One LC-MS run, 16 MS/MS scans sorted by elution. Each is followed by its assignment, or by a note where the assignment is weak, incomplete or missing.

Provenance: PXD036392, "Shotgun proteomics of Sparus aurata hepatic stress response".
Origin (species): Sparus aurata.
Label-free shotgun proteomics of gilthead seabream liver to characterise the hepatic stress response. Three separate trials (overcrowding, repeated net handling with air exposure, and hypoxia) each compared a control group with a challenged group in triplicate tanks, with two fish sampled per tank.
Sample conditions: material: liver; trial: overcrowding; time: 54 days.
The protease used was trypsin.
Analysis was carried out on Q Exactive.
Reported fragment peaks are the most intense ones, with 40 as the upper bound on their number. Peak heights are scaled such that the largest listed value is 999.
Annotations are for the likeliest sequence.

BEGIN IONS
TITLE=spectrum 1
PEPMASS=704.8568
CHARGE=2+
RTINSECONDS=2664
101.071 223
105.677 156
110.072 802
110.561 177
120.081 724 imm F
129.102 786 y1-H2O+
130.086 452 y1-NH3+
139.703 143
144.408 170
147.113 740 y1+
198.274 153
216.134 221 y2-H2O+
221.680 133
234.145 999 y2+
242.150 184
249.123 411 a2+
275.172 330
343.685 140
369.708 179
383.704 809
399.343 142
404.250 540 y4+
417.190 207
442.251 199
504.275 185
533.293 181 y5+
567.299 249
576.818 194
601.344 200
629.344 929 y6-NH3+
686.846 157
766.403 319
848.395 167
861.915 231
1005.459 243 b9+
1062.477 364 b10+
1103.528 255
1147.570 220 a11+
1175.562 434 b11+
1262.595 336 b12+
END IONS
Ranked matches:
1) FEGGDRTLEGLSK 0.90

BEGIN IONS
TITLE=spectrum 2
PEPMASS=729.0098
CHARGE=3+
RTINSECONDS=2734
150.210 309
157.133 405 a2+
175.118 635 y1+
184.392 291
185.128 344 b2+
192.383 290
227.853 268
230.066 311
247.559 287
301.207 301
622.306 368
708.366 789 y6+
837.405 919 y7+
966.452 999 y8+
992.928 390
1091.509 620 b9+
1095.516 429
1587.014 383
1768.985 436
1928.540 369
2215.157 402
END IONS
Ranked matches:
1) LAEERYNSQQEEYEAAVR 0.90

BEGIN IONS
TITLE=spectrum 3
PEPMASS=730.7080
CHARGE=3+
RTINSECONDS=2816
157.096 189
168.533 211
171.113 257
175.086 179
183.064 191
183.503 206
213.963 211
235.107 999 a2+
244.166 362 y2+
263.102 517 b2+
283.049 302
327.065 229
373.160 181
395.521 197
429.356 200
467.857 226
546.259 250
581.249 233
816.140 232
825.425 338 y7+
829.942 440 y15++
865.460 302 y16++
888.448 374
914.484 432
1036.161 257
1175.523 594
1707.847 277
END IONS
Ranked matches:
1) DFTPAAAQVAHQKPQPC[+57.0215]VPK 0.90

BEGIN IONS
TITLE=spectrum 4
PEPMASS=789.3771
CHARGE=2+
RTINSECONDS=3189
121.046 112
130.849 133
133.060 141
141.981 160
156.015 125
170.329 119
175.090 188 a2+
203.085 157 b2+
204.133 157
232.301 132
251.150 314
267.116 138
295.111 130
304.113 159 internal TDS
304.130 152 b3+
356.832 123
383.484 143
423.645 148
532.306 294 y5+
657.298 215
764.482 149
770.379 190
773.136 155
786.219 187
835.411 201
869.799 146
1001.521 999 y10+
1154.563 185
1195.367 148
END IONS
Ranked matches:
1) MATDSAPGDSIGSQLK 0.90

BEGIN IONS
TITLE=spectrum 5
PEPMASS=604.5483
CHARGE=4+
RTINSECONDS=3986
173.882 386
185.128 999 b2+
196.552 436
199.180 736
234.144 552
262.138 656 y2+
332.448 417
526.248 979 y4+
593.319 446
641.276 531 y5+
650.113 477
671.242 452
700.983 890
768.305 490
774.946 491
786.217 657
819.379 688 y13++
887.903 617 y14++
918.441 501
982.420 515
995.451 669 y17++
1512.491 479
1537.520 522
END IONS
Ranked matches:
1) LALQSGAHLAFNHREEDYTDK 0.90

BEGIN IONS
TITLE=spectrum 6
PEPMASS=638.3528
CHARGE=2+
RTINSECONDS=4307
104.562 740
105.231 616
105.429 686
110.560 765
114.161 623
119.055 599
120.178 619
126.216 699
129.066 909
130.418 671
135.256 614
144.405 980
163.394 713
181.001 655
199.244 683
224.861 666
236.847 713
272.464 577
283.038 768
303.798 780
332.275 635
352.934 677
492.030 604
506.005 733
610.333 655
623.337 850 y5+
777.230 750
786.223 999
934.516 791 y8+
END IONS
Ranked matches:
1) QVNPTLYALEK 0.60

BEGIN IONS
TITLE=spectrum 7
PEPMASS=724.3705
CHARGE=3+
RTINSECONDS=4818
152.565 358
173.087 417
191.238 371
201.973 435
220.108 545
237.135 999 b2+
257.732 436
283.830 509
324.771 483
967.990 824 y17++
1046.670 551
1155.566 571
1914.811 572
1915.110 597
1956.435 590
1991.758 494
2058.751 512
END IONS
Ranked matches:
1) VHIEFTEGEDRITLEGPTK 0.60

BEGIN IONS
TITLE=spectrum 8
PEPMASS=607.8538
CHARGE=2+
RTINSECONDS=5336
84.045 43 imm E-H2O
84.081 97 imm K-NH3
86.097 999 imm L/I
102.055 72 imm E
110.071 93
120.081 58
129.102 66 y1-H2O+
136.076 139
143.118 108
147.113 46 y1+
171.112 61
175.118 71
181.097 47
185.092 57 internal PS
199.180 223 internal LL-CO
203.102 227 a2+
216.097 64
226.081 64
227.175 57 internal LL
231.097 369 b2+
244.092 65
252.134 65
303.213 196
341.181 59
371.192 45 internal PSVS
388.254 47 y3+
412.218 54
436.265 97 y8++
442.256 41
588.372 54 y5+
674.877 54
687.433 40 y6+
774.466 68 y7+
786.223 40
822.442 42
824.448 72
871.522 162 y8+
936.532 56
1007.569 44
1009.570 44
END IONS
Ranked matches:
1) TELPSVSLLQK 0.99

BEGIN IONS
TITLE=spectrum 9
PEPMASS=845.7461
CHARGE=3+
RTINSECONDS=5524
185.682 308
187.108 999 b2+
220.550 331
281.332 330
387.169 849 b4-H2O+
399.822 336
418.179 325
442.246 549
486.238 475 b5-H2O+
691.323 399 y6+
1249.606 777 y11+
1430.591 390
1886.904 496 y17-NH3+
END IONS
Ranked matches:
1) SVMSVQSSLVMHPINAYGTEEQK 0.60

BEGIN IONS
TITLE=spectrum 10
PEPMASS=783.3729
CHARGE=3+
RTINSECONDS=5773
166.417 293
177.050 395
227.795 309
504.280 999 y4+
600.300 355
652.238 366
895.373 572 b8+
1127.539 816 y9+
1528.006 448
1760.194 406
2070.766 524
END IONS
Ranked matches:
1) GGRDSQMYVVQPDTFYPPYK 0.60

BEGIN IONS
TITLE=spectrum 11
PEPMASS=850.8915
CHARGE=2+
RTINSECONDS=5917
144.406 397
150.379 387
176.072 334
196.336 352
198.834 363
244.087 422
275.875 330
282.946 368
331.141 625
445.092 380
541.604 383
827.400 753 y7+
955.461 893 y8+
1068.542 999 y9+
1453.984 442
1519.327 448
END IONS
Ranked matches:
1) GMEEWIQEESGHLR 0.60

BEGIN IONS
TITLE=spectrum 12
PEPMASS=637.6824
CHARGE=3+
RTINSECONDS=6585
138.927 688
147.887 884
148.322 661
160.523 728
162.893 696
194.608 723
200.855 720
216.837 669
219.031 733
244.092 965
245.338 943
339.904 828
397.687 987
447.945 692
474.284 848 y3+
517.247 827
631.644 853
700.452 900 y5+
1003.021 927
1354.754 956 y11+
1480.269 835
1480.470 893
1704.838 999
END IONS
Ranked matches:
1) VQDLTPDKADQLIWLR 0.60

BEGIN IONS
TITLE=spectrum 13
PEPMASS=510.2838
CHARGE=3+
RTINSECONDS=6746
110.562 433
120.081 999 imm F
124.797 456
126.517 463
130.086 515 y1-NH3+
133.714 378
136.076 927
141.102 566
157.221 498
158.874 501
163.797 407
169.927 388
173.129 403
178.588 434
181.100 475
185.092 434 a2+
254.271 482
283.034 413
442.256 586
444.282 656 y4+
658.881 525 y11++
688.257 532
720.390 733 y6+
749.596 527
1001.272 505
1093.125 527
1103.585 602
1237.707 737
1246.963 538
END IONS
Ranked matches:
1) DPIDRLVEFVPTK 0.90

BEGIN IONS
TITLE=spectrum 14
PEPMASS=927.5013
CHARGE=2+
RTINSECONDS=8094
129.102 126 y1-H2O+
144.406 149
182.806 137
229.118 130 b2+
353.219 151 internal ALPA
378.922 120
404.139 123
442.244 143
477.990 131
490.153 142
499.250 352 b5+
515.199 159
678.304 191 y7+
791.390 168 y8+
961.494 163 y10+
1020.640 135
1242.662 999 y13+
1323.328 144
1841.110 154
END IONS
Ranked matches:
1) DLAQALPAIAVIGDQSSGK 0.90

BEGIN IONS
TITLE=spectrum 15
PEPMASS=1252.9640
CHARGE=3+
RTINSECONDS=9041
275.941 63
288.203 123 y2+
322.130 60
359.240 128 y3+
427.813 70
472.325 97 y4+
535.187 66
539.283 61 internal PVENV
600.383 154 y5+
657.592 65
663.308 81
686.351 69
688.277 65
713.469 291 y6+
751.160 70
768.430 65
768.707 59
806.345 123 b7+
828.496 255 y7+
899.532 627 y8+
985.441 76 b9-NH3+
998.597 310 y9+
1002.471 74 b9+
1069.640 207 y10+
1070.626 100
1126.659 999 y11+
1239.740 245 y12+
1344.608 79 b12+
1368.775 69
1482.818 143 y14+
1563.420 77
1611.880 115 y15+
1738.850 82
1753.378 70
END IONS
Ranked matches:
1) WATANDFPVENVINDGSTTLEDQLGAVADLQLAIR 0.90

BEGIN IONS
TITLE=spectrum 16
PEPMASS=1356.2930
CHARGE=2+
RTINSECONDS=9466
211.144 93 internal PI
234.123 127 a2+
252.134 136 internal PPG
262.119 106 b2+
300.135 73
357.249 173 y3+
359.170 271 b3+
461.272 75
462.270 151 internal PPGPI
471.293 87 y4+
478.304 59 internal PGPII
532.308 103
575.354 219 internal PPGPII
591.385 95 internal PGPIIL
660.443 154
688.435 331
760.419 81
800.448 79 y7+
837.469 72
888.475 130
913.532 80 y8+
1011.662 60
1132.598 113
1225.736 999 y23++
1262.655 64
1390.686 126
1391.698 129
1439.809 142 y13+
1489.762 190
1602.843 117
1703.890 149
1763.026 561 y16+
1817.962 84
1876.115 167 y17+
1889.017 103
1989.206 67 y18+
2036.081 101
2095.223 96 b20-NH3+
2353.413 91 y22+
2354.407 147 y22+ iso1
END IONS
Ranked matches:
1) NFPPGPIILPILGNILELSLENPLK 0.90